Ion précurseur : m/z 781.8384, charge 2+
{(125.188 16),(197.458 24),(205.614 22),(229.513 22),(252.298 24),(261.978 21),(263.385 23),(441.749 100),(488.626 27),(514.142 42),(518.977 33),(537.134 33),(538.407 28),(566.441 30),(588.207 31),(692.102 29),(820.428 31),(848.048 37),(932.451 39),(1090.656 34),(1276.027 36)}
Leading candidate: EGDDDVEVDEELAK (confidence 60%); else anything else (confidence 40%)
Matched peaks: 932.451: y8, 514.142: b5-18

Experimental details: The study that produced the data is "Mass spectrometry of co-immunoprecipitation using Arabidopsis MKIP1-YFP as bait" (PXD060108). The sample comes from Arabidopsis thaliana. The sample: strain: Col-0; extract: anti-YFP co-immunoprecipitate. Digestion of the proteins employed trypsin. Source instrument: Q Exactive. Where isotope peaks gave a fragment's charge, it was converted to its singly charged m/z.